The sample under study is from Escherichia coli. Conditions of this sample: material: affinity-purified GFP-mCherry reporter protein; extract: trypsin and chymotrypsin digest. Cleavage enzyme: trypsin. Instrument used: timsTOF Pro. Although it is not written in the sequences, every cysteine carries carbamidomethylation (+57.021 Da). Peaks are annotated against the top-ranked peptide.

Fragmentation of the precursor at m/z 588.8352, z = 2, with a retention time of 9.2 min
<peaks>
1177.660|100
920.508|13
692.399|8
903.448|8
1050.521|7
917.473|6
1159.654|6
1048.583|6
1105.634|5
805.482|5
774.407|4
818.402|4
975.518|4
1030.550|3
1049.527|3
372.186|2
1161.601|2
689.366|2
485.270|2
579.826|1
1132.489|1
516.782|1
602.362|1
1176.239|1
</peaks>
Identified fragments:
* 372.186 = b4
* 485.270 = b5
* 579.826 = parent-18^2
* 689.366 = b7
* 692.399 = y6
* 805.482 = y7
* 818.402 = b8
* 917.473 = b9
* 920.508 = y8
* 1030.550 = b10
* 1048.583 = y9
* 1105.634 = y10
Candidate peptides:
1. AGKDLGFEVIK [confident]
Modified residues: none
Formula: C54H89N13O16
Calculated monoisotopic mass: 1175.6550 Da
Matched intensity: 29%
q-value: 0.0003
Organism: Escherichia coli
Residues the ladder does not order: G6-F7